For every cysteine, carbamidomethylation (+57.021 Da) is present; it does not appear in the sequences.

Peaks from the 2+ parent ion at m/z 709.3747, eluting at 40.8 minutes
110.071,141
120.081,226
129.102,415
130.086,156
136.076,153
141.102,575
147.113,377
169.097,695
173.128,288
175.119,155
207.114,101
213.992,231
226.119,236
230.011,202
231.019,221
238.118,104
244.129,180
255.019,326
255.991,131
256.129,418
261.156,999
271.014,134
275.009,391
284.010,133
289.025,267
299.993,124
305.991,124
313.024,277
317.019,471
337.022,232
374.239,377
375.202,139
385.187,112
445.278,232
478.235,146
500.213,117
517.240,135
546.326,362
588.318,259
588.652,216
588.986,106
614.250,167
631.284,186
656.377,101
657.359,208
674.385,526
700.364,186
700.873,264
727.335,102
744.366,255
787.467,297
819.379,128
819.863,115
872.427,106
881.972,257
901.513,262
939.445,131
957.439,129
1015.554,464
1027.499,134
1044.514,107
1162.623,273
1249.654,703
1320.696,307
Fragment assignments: 120.081 -> imm F; 129.102 -> y_1-H2O; 130.086 -> y_1-NH3; 141.102 -> a_2; 147.113 -> y_1; 169.097 -> b_2; 238.118 -> b_3-H2O; 244.129 -> y_2-NH3; 256.129 -> b_3; 261.156 -> y_2; 374.239 -> y_3; 385.187 -> b_4-H2O; 445.278 -> y_4; 500.213 -> b_5-NH3; 517.240 -> b_5; 546.326 -> y_5; 631.284 -> b_6; 656.377 -> y_6-H2O; 657.359 -> y_6-NH3; 674.385 -> y_6; 700.364 -> p-H2O²⁺; 727.335 -> b_7-NH3; 744.366 -> b_7; 787.467 -> y_7; 872.427 -> b_8; 901.513 -> y_8; 1015.554 -> y_9; 1044.514 -> b_10; 1162.623 -> y_10; 1249.654 -> y_11; 1320.696 -> y_12
Peptide call: PASFNNIQTAINK (prob. 0.99)
Modified residues: none; Formula: C62H100N18O20; Theoretical neutral mass: 1416.7361 Da; Intensity explained: 59%; Protein's organism: Homo sapiens; Stretches of unproven order: none

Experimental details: The sample originates from Homo sapiens. The fragments were produced by HCD.